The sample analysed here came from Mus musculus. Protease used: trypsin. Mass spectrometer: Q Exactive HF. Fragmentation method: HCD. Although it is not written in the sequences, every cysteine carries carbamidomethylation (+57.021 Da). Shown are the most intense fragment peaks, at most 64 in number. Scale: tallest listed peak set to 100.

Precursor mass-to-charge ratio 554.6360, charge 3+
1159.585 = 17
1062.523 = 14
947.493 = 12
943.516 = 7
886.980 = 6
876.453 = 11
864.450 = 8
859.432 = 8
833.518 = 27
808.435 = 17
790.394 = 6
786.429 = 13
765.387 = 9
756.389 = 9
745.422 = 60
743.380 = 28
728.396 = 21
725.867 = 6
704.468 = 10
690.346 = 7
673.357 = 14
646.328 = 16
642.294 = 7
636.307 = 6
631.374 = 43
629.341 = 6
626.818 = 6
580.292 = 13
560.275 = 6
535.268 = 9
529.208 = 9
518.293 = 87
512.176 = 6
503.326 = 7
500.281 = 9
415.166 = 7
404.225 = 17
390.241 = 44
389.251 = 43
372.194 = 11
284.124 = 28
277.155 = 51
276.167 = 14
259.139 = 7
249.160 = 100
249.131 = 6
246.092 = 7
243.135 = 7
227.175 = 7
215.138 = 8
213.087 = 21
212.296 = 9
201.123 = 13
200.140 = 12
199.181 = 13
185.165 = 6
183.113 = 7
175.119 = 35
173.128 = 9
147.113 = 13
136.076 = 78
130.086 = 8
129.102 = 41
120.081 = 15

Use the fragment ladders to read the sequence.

The precursor at m/z 554.6360, charge 3+, has a neutral mass of 1660.886 Da.

Reading from the C-terminal end, the y series starts at water plus a proton (19.018):
y1 175.119: +156.101 = R
y2 276.167: +101.048 = T
y3 389.251: +113.084 = L/I
y4 518.293: +129.042 = E
y5 631.374: +113.081 = L/I
y6 745.422: +114.048 = N
y7 876.453: +131.031 = M
y8 947.493: +71.040 = A
y9 1062.523: +115.030 = D
y10 1159.585: +97.062 = P
Interval from the last y ion to the full peptide (MH+): 502.31 = a gap (residues unknown)

b ions, from the N-terminus, starting at a proton (1.007):
b2 277.155: +276.148 = tentatively L/I + Y, order unknown
b3 390.241: +113.086 = L/I
b4 503.326: +113.085 = L/I
b? 786.429: +283.103 = a gap (residues unknown)

The steps fix [gap 276.148]LLPDAMNLELTR, where a mass stands for residues that they leave open. Leu and Ile weigh the same, so both are written L.

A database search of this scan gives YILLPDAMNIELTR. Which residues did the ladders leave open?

Gap 276.148 -> YI (276.147)
Total: 1660.886 Da calculated, 1660.886 Da from the precursor.

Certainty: very high, 99%
Assigned peaks: [(249.160, "a(2)"), (518.293, "y(4)"), (136.076, "imm Y"), (745.422, "y(6)"), (277.155, "b(2)"), (390.241, "b(3)"), (389.251, "y(3)"), (631.374, "y(5)"), (175.119, "y(1)"), (284.124, "internal PDA"), (728.396, "y(6)-NH3"), (213.087, "internal PD"), (1159.585, "y(10)"), (276.167, "y(2)"), (1062.523, "y(9)"), (786.429, "b(7)"), (580.292, "y(10)^2"), (199.181, "internal IL-CO"), (947.493, "y(8)"), (876.453, "y(7)"), (500.281, "y(4)-H2O"), (529.208, "internal PDAMN"), (215.138, "internal LT"), (859.432, "y(7)-NH3"), (259.139, "y(2)-NH3"), (243.135, "internal IE"), (642.294, "internal PDAMNI"), (227.175, "internal IL"), (246.092, "internal MN"), (503.326, "b(4)"), (415.166, "internal PDAM")]